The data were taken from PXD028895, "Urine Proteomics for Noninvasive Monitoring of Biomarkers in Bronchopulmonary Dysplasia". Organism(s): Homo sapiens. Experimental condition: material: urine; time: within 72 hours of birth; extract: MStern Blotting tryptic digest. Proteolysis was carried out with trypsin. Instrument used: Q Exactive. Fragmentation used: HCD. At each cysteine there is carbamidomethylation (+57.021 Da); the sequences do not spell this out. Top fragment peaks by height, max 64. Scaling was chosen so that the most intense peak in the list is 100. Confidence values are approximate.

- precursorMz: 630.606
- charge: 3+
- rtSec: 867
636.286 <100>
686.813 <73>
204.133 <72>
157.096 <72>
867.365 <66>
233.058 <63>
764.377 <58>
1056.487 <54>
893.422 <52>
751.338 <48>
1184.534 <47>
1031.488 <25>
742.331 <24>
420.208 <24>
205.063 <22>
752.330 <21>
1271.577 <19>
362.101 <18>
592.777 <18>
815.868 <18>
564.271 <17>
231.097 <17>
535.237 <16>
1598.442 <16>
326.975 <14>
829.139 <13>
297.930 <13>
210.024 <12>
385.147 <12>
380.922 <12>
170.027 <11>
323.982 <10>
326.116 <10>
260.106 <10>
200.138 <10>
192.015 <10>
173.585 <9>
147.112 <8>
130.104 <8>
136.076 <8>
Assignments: 147.11 y1 | 204.13 y2 | 420.21 y4 | 535.24 y5 | 636.29 y6 | 764.38 y7 | 893.42 y8 | 1056.49 y9 | 564.27 y10^2 | 1184.53 y11 | 592.78 y11^2 | 1271.58 y12 | 686.81 y13^2 | 751.34 y14^2 | 815.87 y15^2 | 260.11 b2 | 742.33 y14-18^2 | 231.10 internal ET | 136.08 immonium Y
Call: VCEETSGAYEKTDTDGK
Estimated confidence: very high, 99%
Formula: C76H120N20O34S; Calculated mass: 1888.7997 Da; Intensity explained: 60%; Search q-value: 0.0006; From protein: Protein AMBP (AMBP, P02760); Residues: 90-106; Observed mass: 1888.796 Da